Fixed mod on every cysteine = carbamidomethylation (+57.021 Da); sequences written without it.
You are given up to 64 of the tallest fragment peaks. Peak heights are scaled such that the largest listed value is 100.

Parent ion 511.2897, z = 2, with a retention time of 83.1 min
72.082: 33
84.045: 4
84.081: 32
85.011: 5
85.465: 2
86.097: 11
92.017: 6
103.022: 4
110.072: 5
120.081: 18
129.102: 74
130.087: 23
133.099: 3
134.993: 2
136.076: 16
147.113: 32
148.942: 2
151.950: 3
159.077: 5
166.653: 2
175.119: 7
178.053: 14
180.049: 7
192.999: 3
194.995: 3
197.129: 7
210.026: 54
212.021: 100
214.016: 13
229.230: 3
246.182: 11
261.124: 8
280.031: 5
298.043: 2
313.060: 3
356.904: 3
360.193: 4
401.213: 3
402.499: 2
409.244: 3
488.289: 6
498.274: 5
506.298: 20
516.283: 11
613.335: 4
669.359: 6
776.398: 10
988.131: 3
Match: (pyro)-QLKYPYVK
Match probability: 0.99
Alternative assignments: none found
Mods: cyclisation to pyroglutamate on the N-terminus | Formula: C51H76N10O12 | Error: +0.4 ppm | Share of listed intensity explained: 52% | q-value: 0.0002 | Precursor neutral mass: 1020.565 Da | Stretches of unproven order: Q1-K3
Labelled peaks: imm(V) (72.082); a1 (84.045); imm(K-NH3) (84.081); imm(L/I) (86.097); y1-H2O (129.102); y1-NH3 (130.087); imm(Y) (136.076); y1 (147.113); a2 (197.129); y2 (246.182); int. PYV (360.193); y3 (409.244); y4-H2O (488.289); b4-H2O (498.274); y4 (506.298); b4 (516.283); b5 (613.335); y5 (669.359); b6 (776.398)

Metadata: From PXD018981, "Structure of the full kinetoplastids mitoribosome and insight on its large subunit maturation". Organisms in this study: Leishmania tarentolae and Trypanosoma cruzi cruzi. enzyme=trypsin. Spectra were acquired on Q Exactive.